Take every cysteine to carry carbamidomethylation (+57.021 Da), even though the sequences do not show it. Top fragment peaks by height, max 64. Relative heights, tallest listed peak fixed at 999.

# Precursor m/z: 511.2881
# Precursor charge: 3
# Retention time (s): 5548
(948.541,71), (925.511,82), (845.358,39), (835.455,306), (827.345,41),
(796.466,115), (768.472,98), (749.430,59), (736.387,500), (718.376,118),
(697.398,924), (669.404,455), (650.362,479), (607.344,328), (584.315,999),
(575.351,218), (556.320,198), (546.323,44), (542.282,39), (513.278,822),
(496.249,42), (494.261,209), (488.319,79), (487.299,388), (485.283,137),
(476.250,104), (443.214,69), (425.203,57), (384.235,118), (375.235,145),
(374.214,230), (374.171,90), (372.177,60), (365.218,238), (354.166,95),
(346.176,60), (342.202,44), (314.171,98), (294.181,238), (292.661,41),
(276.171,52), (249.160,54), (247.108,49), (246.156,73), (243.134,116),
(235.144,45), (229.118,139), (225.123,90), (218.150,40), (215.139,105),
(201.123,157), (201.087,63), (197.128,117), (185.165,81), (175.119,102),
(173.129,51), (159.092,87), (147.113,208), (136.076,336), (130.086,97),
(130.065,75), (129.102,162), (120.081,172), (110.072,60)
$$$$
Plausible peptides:
- RLNEALVEIEAFK, probability 0.99
Modifications: none
Chemical formula: C69H114N18O21
Monoisotopic mass: 1530.8406 Da
Mass error: +1.2 ppm
Backbone bonds with an ion: 10 of 12
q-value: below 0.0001
Protein: Maleylacetoacetate isomerase (gstz1, A0A8P4G375)
Observed mass: 1530.842 Da
Order not fixed by the main ion series: R1-N3
Peak annotations:
ion	m/z
b5	584.315
b6	697.398
b4	513.278
y6	736.387
a6	669.404
y5	607.344
y7	835.455
y2	294.181
y3	365.218
y4	494.261
y1	147.113
a5	556.320
imm F	120.081
y1-H2O	129.102
internal VE-CO	201.123
internal VE	229.118
a4	485.283
b3	384.235
y6-H2O	718.376
internal EI	243.134
b7	796.466
internal EI-CO	215.139
y4-H2O	476.250
a7	768.472
internal EAL	314.171
y1-NH3	130.086
internal EIE-H2O	354.166
internal EI-H2O	225.123
b8	925.511
y8	948.541
internal EIEA	443.214
internal EA	201.087
internal EIE	372.177
y2-H2O	276.171
internal LVE	342.202
b4-NH3	496.249
b5 2+	292.661

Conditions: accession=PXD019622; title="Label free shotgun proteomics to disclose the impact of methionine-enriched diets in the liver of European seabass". The material is from Dicentrarchus labrax. Conditions of this sample: material: liver; time: 85 days of feeding. The digesting enzyme was trypsin. Run on Q Exactive.